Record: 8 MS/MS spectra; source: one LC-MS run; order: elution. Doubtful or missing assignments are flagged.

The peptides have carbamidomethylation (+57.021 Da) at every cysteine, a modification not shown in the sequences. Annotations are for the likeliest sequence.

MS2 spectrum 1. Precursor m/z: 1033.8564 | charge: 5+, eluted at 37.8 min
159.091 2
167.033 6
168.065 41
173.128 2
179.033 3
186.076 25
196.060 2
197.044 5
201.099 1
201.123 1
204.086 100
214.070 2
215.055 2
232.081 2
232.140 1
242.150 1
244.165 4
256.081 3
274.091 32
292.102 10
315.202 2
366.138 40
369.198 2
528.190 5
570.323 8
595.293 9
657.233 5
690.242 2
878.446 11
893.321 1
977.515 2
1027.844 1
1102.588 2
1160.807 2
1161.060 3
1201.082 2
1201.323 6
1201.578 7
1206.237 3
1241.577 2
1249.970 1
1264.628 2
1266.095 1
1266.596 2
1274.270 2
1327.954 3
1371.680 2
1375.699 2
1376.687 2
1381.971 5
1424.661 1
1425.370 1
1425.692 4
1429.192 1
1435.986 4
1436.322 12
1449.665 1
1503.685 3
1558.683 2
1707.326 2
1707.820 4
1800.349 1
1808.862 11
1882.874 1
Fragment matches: 232.140 y2; 369.198 y3; 595.293 y5; 878.446 y8; 977.515 y9; 1264.628 y12; 1424.661 y13; 1241.577 y23^2; 201.123 b2; 1201.578 b12-H2O; 173.128 a2; 168.065 oxonium HexNAc-2H2O; 186.076 oxonium HexNAc-H2O; 204.086 oxonium HexNAc; 274.091 oxonium NeuAc-H2O; 292.102 oxonium NeuAc; 366.138 oxonium HexHexNAc; 528.190 oxonium Hex2HexNAc; 657.233 oxonium HexHexNAcNeuAc; 1206.237 Y1^3; 1327.954 Y3^3; 1381.971 Y4^3; 1435.986 Y5^3; 1707.326 Y0^2; 1808.862 Y1^2; 1436.322 Y5^3+i; 1707.820 Y0^2+i
Candidate sequences:
* SLGNVN(+1751.62)FTVSAEALESQELCGTEVPSVPEHGR [90%]
PTMs: an N-glycan of composition HexNAc4Hex4NeuAc1 on N6
Monoisotopic mass: 5164.2447 Da
Bonds covered: 9 of 31

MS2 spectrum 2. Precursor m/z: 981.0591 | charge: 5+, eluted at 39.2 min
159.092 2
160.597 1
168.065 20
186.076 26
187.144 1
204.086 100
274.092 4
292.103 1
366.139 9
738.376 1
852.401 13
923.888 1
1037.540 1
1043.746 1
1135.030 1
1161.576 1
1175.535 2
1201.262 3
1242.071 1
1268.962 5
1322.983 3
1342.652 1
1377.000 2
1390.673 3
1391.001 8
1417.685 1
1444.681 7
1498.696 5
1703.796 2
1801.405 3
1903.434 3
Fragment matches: nothing assigned
Candidate sequences: no peptide assigned

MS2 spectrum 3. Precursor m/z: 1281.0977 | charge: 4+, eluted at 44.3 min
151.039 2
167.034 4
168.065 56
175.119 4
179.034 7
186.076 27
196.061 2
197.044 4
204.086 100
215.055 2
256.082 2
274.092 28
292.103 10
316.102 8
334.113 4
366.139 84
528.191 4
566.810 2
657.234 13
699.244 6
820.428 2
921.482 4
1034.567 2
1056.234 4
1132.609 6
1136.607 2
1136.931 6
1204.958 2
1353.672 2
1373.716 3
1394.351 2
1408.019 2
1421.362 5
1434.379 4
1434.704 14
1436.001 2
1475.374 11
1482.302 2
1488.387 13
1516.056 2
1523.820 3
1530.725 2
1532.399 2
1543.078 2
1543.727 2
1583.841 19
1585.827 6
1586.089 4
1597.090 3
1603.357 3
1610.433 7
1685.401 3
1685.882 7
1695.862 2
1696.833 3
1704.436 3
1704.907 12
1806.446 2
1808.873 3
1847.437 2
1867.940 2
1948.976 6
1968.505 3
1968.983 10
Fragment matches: nothing assigned
Candidate sequences: unidentified

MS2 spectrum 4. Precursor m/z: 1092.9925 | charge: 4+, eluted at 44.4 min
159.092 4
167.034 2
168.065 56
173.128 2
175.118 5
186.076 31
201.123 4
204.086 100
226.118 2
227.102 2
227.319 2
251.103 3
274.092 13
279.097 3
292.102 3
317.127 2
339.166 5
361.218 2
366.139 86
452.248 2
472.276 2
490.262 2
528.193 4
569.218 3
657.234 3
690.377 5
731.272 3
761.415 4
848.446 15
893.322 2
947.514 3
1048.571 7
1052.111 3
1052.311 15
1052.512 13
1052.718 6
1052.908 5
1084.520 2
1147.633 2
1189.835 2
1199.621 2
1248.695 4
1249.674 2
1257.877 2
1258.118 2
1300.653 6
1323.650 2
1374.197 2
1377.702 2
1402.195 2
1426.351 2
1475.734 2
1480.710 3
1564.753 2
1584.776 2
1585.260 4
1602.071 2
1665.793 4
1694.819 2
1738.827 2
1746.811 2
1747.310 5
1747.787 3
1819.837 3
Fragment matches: 175.118 y1; 361.218 y3; 490.262 y4; 690.377 y6; 761.415 y7; 848.446 y8; 947.514 y9; 1048.571 y10; 1147.633 y11; 317.127 b3; 168.065 oxonium HexNAc-2H2O; 186.076 oxonium HexNAc-H2O; 204.086 oxonium HexNAc; 366.139 oxonium HexHexNAc; 528.193 oxonium Hex2HexNAc; 1300.653 Y1^2; 1402.195 Y2^2; 173.128 LS-CO internal; 201.123 LS internal; 251.103 SY internal
Candidate sequences:
* GCVLLSYLNETVTVSASLESVR with an N-glycan of about 1972 Da, composition not settled [90%]

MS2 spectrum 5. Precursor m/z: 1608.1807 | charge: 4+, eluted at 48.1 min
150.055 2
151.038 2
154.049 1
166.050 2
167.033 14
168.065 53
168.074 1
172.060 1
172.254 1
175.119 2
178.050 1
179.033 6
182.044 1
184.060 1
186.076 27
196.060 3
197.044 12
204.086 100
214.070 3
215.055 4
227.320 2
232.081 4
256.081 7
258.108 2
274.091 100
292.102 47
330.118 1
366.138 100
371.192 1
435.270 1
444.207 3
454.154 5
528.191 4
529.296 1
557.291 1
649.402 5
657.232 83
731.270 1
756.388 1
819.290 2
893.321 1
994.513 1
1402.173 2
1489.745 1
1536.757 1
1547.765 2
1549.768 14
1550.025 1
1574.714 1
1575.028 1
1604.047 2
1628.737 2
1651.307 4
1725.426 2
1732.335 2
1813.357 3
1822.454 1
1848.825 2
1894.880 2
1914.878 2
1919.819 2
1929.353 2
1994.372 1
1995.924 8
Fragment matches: 175.119 y1; 435.270 y3; 649.402 y5; 994.513 y8; 444.207 b4; 557.291 b5; 756.388 b7; 529.296 a5; 168.065 oxonium HexNAc-2H2O; 186.076 oxonium HexNAc-H2O; 204.086 oxonium HexNAc; 274.091 oxonium NeuAc-H2O; 292.102 oxonium NeuAc; 366.138 oxonium HexHexNAc; 528.191 oxonium Hex2HexNAc; 657.232 oxonium HexHexNAcNeuAc; 1549.768 Y1^2; 1651.307 Y2^2; 1732.335 Y3^2; 1813.357 Y4^2; 258.108 QE internal; 371.192 QEI internal
Candidate sequences:
* SVQEIQATFFYFTPNKTEDTIFLR plus an N-glycan near 3534 Da; its composition is open [90%]

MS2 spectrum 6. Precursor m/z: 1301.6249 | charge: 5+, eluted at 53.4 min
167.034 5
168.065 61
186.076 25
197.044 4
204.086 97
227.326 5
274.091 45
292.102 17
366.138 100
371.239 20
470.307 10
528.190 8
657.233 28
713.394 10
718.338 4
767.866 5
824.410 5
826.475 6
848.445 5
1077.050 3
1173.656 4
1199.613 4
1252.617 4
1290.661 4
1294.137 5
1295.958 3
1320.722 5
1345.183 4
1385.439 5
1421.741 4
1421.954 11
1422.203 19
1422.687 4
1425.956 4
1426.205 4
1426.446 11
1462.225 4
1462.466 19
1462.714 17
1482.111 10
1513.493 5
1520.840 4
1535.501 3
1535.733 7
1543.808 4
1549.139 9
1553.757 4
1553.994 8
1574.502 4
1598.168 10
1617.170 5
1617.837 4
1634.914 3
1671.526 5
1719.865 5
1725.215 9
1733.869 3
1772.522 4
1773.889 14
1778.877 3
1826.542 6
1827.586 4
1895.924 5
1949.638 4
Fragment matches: 371.239 y3; 470.307 y4; 713.394 y6; 826.475 y7; 1173.656 y10; 1320.722 y11; 1520.840 y13; 718.338 b13^2; 767.866 b14^2; 824.410 b15^2; 1290.661 b23^2; 168.065 oxonium HexNAc-2H2O; 186.076 oxonium HexNAc-H2O; 204.086 oxonium HexNAc; 366.138 oxonium HexHexNAc; 528.190 oxonium Hex2HexNAc; 1549.139 Y1^3; 1778.877 Y5^3
Candidate sequences:
* SNHVSRTEVSSNHVLIYLDKVSNQTLSLFFTVLQDVPVR plus an N-glycan near 2061 Da; its composition is open, taking the precursor as the M+1 isotope peak [90%]

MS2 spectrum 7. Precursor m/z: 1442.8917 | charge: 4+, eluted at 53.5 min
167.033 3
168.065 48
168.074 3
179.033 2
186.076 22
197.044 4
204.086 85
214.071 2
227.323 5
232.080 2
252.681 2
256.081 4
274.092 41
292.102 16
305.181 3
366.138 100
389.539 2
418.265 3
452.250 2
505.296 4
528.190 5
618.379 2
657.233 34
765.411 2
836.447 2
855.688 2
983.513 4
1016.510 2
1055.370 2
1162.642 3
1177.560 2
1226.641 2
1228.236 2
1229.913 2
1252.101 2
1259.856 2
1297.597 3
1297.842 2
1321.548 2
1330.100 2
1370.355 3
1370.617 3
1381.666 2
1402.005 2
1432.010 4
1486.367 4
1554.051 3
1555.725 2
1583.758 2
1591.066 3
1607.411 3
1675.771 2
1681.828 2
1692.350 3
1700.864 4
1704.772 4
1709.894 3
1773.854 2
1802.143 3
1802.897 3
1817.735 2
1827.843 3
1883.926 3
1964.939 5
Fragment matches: nothing assigned
Candidate sequences: no peptide assigned

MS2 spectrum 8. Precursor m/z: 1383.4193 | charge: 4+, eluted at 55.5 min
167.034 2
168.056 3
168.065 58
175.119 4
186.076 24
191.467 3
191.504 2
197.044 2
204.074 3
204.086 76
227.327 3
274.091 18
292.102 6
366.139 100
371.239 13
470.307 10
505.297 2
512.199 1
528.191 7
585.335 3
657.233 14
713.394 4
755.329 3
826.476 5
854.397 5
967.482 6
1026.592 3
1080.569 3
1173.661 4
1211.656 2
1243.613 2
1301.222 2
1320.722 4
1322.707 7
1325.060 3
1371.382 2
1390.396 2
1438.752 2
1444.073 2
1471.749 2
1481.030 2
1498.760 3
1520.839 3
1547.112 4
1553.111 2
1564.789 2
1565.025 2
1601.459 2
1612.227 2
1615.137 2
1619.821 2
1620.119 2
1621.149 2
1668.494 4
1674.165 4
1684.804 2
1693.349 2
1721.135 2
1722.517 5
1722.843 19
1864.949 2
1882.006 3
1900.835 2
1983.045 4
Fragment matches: 175.119 y1; 371.239 y3; 470.307 y4; 585.335 y5; 713.394 y6; 826.476 y7; 1026.592 y9; 1173.661 y10; 1320.722 y11; 1520.839 y13; 755.329 b7; 854.397 b8; 967.482 b9; 1080.569 b10; 1243.613 b11; 1471.749 b13; 168.065 oxonium HexNAc-2H2O; 186.076 oxonium HexNAc-H2O; 204.086 oxonium HexNAc; 366.139 oxonium HexHexNAc; 512.199 oxonium HexHexNAcFuc; 528.191 oxonium Hex2HexNAc; 1438.752 Y2+Fuc^3; 1444.073 Y3^3; 1983.045 Y1^2
Candidate sequences:
* TEVSSNHVLIYLDKVSNQTLSLFFTVLQDVPVR carrying about 1769 Da of N-glycan of unsettled composition [90%]

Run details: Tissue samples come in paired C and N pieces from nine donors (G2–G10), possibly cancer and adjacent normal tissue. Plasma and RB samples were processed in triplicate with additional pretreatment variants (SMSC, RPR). Sample conditions: material: plasma. The digestion used trypsin. Fragmentation | HCD.